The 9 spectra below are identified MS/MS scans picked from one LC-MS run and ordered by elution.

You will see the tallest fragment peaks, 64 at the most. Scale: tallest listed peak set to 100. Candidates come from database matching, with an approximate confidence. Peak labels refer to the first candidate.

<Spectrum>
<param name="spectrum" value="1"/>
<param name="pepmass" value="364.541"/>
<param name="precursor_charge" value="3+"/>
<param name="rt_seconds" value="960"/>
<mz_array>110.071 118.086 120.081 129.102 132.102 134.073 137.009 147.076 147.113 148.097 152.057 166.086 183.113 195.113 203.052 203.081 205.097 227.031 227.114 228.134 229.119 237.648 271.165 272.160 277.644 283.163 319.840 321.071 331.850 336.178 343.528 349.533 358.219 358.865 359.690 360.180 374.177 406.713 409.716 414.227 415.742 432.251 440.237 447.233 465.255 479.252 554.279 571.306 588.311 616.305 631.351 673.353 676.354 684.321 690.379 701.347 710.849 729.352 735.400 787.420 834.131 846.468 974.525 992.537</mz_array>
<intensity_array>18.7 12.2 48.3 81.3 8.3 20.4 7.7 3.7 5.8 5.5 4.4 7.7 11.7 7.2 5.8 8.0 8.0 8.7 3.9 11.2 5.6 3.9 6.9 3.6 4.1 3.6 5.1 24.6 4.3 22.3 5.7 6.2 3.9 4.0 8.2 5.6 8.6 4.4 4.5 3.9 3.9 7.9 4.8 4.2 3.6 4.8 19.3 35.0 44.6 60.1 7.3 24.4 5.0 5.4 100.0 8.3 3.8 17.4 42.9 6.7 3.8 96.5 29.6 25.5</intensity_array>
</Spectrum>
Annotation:
- y1, 118.086
- b5, 571.306
- b6++, 359.690
- b7, 846.468
- b8, 974.525
- y2-H2O, 228.134
- y2-NH3, 229.119
- b4-NH3, 440.237
- b5-NH3, 554.279
- b5-NH3++, 277.644
- b6-NH3, 701.347
- b8-NH3++, 479.252
- p-NH3+++, 358.865
- GNFK internal, 447.233
- F immonium, 120.081
Peptide candidates:
* RRSGNFKQV: 99%

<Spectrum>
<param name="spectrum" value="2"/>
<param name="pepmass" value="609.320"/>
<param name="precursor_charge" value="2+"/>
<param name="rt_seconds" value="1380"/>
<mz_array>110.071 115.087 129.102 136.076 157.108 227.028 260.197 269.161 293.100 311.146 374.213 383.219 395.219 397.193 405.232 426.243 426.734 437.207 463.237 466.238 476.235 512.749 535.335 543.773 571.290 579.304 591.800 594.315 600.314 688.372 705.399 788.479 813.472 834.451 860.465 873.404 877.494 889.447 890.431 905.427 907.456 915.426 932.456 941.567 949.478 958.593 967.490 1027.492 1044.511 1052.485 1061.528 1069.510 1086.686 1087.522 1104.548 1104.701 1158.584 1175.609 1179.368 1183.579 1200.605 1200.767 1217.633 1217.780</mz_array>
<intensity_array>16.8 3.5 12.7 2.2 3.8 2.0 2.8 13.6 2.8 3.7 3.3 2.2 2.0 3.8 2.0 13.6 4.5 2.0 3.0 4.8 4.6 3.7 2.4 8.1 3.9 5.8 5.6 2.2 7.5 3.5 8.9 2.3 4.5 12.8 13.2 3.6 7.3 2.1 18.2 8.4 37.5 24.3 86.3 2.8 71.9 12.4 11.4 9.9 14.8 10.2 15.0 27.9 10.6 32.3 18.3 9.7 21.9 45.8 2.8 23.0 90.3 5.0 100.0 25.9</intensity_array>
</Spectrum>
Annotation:
- y2, 269.161
- y7, 905.427
- y8, 1061.528
- b5++, 374.213
- b6, 834.451
- b7, 949.478
- b8++, 543.773
- y8-NH3, 1044.511
- b7-NH3, 932.456
- b7-H2O++, 466.238
- b8-NH3, 1069.510
- p-H2O++, 600.314
- p, 1217.633
- H immonium, 110.071
Peptide candidates:
* RRFMRSDHL: 99%

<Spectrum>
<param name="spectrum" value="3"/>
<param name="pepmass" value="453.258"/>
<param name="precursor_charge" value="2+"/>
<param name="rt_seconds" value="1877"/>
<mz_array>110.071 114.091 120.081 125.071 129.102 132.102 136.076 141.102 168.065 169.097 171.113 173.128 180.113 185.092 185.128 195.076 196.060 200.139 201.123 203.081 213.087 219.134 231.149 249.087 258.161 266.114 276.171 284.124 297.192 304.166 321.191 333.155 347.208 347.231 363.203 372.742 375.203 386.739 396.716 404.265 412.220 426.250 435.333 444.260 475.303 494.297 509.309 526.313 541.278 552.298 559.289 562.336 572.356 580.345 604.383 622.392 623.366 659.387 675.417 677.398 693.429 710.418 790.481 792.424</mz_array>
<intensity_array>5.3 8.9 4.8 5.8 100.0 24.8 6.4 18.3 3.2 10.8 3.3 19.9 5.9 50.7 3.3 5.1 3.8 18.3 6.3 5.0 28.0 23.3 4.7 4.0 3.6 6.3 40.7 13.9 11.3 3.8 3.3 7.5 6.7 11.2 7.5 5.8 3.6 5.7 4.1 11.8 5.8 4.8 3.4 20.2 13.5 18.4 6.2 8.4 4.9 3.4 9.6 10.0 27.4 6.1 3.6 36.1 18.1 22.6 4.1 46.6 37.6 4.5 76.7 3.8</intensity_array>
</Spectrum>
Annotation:
- y1, 132.102
- y2, 219.134
- y3, 347.231
- y4, 494.297
- y5, 622.392
- y6, 693.429
- y7, 790.481
- b2, 213.087
- b3, 284.124
- b4, 412.220
- b5, 559.289
- y1-H2O, 114.091
- y2-H2O, 201.123
- y5-H2O, 604.383
- y6-H2O, 675.417
- y7-H2O++, 386.739
- b2-H2O, 195.076
- b3-H2O, 266.114
- b5-H2O, 541.278
- a2, 185.092
- PA-CO internal, 141.102
- PA internal, 169.097
- AK internal, 200.139
- KF internal, 276.171
- PAK internal, 297.192
- AKF internal, 347.208
- FKS internal, 363.203
- KFK internal, 404.265
- PAKF internal, 444.260
- AKFK internal, 475.303
- PAKFK internal, 572.356
- PAKFKS internal, 659.387
- F immonium, 120.081
Peptide candidates:
* DPAKFKSI: 99%

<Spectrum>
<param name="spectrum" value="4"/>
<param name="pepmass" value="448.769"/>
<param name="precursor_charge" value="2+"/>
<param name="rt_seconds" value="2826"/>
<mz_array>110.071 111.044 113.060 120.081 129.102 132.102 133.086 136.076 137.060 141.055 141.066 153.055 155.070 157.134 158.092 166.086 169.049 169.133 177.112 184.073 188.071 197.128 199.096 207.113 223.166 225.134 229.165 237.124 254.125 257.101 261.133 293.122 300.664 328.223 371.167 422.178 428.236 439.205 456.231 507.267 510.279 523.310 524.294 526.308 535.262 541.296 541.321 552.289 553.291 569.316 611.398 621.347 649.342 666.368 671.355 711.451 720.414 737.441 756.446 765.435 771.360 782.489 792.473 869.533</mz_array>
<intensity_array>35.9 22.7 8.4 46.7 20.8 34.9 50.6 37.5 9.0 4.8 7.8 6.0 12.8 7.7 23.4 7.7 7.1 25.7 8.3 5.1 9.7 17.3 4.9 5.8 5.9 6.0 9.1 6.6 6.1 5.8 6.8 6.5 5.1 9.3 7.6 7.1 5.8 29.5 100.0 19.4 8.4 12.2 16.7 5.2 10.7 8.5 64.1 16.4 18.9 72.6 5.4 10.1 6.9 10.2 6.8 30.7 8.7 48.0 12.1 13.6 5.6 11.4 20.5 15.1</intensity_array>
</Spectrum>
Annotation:
- y1, 132.102
- y3, 328.223
- y6, 711.451
- y7, 782.489
- b4, 456.231
- b5, 569.316
- b6, 666.368
- b7, 765.435
- b4-NH3, 439.205
- b5-NH3, 552.289
- b6-NH3, 649.342
- a2, 158.092
- a4, 428.236
- a5, 541.321
- a7, 737.441
Peptide candidates:
* NANRIPVI: 99%

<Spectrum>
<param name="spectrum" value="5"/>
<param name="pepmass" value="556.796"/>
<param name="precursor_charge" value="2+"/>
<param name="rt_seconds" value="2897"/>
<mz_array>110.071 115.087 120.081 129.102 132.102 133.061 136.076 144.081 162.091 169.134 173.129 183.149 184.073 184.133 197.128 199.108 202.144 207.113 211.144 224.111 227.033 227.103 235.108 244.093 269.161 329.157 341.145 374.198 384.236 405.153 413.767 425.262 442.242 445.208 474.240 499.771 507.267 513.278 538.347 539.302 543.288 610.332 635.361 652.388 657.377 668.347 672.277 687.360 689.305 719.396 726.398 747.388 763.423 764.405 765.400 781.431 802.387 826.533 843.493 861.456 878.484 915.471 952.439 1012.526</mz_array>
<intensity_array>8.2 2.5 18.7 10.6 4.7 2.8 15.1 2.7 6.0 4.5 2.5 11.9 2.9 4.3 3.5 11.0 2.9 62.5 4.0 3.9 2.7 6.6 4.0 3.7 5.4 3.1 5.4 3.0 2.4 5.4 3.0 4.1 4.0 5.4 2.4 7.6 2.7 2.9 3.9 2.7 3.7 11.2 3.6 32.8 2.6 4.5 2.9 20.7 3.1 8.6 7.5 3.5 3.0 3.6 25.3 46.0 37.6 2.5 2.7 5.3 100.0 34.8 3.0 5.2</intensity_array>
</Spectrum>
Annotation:
- y1, 132.102
- y2, 269.161
- y3, 425.262
- y4, 538.347
- y5, 652.388
- y6, 781.431
- y7, 878.484
- y8++, 513.278
- b2, 235.108
- y5-NH3, 635.361
- y6-H2O, 763.423
- y6-NH3, 764.405
- y7-NH3, 861.456
- a2, 207.113
- PE-CO internal, 199.108
- PE internal, 227.103
- EN internal, 244.093
- PEN internal, 341.145
- NLR internal, 384.236
- PENLR internal, 610.332
- PENLRH internal, 747.388
- H immonium, 110.071
- F immonium, 120.081
Peptide candidates:
* SFPENLRHL: 99%

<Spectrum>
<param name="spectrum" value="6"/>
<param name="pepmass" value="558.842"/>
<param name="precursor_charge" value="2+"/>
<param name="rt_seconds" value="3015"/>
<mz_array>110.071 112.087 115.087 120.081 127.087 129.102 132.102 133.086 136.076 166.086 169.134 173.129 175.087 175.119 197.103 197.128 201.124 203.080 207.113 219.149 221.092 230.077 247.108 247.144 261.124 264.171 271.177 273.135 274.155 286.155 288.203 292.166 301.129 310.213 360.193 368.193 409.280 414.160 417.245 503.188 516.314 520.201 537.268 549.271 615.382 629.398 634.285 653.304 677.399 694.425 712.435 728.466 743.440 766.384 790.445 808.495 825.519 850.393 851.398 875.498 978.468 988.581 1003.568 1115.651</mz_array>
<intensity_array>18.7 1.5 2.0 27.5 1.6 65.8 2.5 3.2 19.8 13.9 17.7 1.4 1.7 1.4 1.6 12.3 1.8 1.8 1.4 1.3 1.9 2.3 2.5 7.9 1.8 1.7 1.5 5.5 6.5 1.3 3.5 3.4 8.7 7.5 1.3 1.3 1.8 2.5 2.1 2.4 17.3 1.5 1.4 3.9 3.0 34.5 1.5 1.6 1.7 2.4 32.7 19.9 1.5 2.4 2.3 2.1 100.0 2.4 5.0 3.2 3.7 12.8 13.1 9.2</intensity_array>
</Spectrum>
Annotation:
- y1, 132.102
- y2, 288.203
- y3, 417.245
- y4, 516.314
- y5, 629.398
- y6, 728.466
- y7, 825.519
- y8, 988.581
- b2, 292.166
- y2-NH3, 271.177
- y7-NH3, 808.495
- b2-H2O, 274.155
- a2, 264.171
- PV-CO internal, 169.134
- PV internal, 197.128
- YP internal, 261.124
- PVL internal, 310.213
- YPV internal, 360.193
- PVLV internal, 409.280
- PVLVER internal, 694.425
- R-NH3 immonium, 112.087
- Y immonium, 136.076
Peptide candidates:
* KYPVLVERI: 99%

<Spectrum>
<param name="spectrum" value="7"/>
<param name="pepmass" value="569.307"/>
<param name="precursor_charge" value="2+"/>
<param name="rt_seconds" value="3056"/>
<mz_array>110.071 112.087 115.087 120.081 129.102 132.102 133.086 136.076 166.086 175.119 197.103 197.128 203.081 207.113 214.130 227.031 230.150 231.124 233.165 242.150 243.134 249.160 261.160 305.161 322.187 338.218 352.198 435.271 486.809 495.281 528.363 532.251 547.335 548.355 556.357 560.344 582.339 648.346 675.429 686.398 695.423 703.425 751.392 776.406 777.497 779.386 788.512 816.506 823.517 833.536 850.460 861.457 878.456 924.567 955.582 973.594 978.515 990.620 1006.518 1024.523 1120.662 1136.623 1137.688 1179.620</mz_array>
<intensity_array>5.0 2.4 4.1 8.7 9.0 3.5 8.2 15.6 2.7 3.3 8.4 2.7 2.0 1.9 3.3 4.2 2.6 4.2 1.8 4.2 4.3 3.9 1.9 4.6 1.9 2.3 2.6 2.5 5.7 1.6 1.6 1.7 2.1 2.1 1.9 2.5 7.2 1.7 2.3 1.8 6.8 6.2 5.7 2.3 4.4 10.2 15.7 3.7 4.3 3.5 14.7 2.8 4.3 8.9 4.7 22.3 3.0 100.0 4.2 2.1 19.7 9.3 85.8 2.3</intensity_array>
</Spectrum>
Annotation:
- y1, 132.102
- y7, 861.457
- y8, 1024.523
- b5, 648.346
- b6, 779.386
- b7, 878.456
- b8, 1006.518
- y2-H2O, 242.150
- y2-NH3, 243.134
- a2, 249.160
- a6, 751.392
- a7, 850.460
- a8, 978.515
- R-NH3 immonium, 112.087
- Y immonium, 136.076
Peptide candidates:
* LYNRTMVQL: 90%
Probable second peptide in the scan: GRTKIFIRF (2+, m/z 569.35): y1 166.086, b2 214.130, y2 322.187, y3 435.271, b5 556.357, y4 582.339, y5 695.423, b6 703.425, b7 816.506, y6 823.517, y7 924.567

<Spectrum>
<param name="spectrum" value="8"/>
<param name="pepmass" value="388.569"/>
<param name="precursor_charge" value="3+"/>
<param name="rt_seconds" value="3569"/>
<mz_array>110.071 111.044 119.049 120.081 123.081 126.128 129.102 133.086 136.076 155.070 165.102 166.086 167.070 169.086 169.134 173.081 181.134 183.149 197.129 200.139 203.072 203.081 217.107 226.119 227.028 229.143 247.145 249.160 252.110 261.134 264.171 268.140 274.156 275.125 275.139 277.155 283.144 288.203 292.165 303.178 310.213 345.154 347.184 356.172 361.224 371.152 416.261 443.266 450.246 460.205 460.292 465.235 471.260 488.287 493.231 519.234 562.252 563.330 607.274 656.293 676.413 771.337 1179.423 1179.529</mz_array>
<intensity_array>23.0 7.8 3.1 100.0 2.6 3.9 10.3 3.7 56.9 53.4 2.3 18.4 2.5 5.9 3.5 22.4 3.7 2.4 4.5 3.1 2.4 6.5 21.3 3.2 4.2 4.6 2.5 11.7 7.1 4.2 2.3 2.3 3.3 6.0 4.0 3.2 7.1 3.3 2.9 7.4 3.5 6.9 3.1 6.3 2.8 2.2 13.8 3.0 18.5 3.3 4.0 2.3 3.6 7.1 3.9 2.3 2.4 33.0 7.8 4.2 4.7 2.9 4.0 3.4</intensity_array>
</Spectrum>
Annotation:
- y2, 288.203
- y3, 416.261
- y4, 563.330
- y5, 676.413
- b2, 292.165
- b4, 488.287
- b2-H2O, 274.156
- b2-NH3, 275.139
- b4-NH3, 471.260
- a2, 264.171
- a3, 361.224
- a4, 460.292
- PV-CO internal, 169.134
- PV internal, 197.129
- PVL internal, 310.213
- F immonium, 120.081
- Y immonium, 136.076
Peptide candidates:
* KYPVLFQRI: 99%

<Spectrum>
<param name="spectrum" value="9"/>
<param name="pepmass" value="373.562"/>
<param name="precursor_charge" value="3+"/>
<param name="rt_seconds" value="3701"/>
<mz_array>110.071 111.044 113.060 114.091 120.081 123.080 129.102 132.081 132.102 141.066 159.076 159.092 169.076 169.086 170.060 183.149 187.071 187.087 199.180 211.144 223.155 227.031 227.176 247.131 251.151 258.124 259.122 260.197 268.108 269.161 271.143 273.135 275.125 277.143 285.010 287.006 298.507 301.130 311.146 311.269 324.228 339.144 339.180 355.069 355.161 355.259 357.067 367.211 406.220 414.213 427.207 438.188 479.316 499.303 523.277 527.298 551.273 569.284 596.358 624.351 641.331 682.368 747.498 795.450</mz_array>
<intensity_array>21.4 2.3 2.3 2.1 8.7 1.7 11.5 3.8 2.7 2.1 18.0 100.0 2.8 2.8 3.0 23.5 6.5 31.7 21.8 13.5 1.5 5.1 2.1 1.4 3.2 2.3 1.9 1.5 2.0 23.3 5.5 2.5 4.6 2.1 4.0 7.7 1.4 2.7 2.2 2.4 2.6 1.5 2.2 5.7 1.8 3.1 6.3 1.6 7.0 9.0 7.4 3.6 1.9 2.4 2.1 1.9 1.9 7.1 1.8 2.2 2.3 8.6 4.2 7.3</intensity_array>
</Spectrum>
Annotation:
- y1, 132.102
- y2, 269.161
- y3, 406.220
- y4, 569.284
- y5, 682.368
- y6, 795.450
- b2, 227.176
- b3, 324.228
- y1-H2O, 114.091
- y2-H2O, 251.151
- y4-H2O, 551.273
- a2, 199.180
- IYH internal, 414.213
- YHH internal, 438.188
- LIYH internal, 527.298
- PLIYH internal, 624.351
- H immonium, 110.071
Peptide candidates:
* LLPLIYHHL: 99%

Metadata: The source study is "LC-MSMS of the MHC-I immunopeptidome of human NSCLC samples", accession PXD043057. The material is from Homo sapiens. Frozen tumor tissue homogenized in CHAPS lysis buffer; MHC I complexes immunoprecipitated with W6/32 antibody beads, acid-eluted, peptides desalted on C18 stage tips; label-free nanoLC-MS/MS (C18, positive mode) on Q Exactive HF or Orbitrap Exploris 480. Experimental condition: material: lung tumor tissue; clinical group: non-small cell lung carcinoma; extract: MHC class I immunoprecipitation (W6/32), eluted peptides. The analysis was done without digesting the sample with a protease.